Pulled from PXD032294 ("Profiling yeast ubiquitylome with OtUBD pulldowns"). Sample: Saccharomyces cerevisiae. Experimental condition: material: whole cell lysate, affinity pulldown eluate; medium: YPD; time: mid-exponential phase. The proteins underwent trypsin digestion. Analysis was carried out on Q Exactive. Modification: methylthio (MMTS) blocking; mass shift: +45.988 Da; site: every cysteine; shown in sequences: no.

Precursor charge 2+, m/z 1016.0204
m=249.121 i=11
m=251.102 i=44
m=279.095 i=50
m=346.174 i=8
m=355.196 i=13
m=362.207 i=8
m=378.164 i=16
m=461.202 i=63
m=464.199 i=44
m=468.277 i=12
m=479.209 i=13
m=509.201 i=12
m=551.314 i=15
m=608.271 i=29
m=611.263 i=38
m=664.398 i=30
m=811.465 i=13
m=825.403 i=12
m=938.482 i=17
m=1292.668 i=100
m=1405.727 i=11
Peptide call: DYVTFLPTGVLTIFPCAK
Reliability: 90%
Mods: only the fixed ones; Error: +0.3 ppm; Explained intensity: 86%; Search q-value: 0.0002; Neutral mass: 2030.026 Da; Stretches of unproven order: D1-Y2, P7-V10, T12-I13, P15-K18
Explained peaks:
249.121	int. TF
251.102	a2
279.095	b2
355.196	int. PTGV
362.207	int. TFL
378.164	b3
461.202	b4-H2O
464.199	y4
468.277	int. PTGVL
479.209	b4
608.271	b5-H2O
611.263	y5
825.403	y7
938.482	y8
1292.668	y12
1405.727	y13